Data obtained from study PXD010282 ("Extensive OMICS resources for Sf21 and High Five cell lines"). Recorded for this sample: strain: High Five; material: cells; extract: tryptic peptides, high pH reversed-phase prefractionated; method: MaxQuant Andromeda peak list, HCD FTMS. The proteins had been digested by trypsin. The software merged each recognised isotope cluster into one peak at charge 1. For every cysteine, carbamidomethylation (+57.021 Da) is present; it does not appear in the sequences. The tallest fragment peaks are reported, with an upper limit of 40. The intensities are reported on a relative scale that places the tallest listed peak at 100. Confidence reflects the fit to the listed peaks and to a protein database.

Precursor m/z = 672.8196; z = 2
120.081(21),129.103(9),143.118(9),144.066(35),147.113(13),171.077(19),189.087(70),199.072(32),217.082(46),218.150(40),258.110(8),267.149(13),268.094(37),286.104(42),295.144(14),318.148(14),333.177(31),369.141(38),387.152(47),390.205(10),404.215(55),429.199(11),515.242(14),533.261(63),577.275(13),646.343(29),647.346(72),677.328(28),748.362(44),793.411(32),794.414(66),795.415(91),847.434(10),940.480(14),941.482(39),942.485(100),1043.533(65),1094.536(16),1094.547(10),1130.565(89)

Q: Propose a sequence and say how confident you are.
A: DTSTFFLEADAK
Estimated probability: 99%

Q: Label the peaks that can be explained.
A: 147.113 y1, 218.150 y2, 333.177 y3, 404.215 y4, 533.261 y5, 646.343 y6, 793.411 y7, 940.480 y8, 217.082 b2, 129.103 y1-H2O, 515.242 y5-H2O, 199.072 b2-H2O, 286.104 b3-H2O, 387.152 b4-H2O, 189.087 a2, 258.110 int. ADA, 390.205 int. FLE, 429.199 int. LEAD, 120.081 immonium F

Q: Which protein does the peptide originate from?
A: SFRICE_001936 (SFRICE_001936, A0A2H1WIL2, Spodoptera frugiperda), residues 97 to 108; it is shared, with other genes numbering 2.

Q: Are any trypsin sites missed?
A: Zero.

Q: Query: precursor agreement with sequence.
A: The theoretical m/z is 672.8195, which gives an error of +0.1 ppm.

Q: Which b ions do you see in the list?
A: b2.